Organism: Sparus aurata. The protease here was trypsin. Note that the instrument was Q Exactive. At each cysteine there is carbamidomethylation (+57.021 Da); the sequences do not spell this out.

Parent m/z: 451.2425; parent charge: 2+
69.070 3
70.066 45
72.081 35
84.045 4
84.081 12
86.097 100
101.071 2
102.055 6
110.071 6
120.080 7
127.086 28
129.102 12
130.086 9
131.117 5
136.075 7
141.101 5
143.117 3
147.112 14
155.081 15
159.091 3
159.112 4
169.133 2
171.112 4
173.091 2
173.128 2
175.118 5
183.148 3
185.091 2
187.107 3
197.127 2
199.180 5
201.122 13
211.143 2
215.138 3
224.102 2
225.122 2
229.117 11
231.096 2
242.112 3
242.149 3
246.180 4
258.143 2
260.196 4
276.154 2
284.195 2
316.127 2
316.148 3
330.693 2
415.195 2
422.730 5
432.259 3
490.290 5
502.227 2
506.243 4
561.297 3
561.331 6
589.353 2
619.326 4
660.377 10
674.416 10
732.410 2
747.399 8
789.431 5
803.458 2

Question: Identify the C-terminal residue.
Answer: Lysine (K)

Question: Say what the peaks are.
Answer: 147.11 y1 +K, 246.18 y2 +V, 432.26 y3 +W, 561.30 y4 +E, 747.40 y6 +SV, 422.73 y7^2 +P, 155.08 b2 +GP, 242.11 b3 +S, 129.10 y1-H2O, 130.09 y1-NH3, 224.10 b3-H2O, 127.09 a2, 316.15 internal-SVE, 415.20 internal-VEW, 502.23 internal-SVEW, 70.07 P immonium, 72.08 V immonium, 84.05 E-H2O immonium, 84.08 K-NH3 immonium, 102.06 E immonium, 159.09 W immonium

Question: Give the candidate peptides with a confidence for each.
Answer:
- GPSVEWVK (prob. 99%)

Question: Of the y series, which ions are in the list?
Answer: y1, y2, y3, y4, y6 and y7.

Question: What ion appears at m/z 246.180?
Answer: The annotation at m/z 246.180 is y2, which stands for the last 2 residues (VK), charge 1+.

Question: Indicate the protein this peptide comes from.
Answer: UTP--glucose-1-phosphate uridylyltransferase (UGP2, A0A671TYX6), residues 84 to 91.

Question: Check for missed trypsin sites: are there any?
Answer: No.